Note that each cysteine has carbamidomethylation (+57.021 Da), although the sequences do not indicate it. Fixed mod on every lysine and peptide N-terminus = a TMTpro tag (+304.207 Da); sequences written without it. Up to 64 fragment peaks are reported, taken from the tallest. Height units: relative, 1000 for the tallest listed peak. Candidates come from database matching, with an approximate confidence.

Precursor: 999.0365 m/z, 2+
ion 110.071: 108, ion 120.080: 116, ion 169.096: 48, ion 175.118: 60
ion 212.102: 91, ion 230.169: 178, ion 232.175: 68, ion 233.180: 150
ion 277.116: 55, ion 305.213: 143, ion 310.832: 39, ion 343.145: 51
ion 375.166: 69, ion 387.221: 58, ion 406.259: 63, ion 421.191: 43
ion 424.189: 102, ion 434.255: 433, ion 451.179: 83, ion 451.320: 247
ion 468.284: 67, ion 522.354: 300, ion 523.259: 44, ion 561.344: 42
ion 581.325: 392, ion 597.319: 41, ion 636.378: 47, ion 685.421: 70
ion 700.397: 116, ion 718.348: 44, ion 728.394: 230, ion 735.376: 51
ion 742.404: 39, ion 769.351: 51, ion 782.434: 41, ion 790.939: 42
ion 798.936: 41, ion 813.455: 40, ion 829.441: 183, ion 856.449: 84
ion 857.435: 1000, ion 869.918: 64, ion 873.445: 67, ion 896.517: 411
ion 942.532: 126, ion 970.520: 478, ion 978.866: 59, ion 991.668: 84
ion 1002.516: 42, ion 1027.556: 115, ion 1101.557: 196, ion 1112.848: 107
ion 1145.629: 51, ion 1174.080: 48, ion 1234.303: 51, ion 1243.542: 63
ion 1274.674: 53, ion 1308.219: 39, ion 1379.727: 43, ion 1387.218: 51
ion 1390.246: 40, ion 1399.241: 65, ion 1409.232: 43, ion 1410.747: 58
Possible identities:
#1 EFFEIMPNYAK [0.99]
PTMs: only the fixed ones | Chemical formula: C82[13C]14H143N15[15N]4O24S | Monoisotopic mass: 1996.0625 Da | Precursor mass error: -2.0 ppm | Explained intensity: 65% | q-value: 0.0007 | Species: Homo sapiens | Precursor neutral mass: 1996.058 Da | Stretches of unproven order: P7-N8
Fragment matches:
857.435 b4
970.520 b5
434.255 b1
896.517 y5
581.325 b2
522.354 y2
451.320 y1
728.394 b3
1101.557 b6
829.441 a4
305.213 cleaved tag
120.080 imm. F
700.397 a3
1027.556 y6
424.189 internal-FFE
212.102 internal-PN
685.421 y3
375.166 internal-PNY
406.259 a1
277.116 internal-FE
343.145 internal-MPN
782.434 y4-NH3

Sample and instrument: Species: Homo sapiens. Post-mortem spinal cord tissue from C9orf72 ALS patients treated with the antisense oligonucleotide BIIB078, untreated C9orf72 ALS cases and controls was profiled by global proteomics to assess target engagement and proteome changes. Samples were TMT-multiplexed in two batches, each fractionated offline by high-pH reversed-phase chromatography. Conditions of this sample: run type: fraction series; material: spinal cord tissue; extract: high-pH reversed-phase peptide fraction; fraction: 06. The protease used was trypsin. Which instrument and fragmentation? Orbitrap Astral and HCD.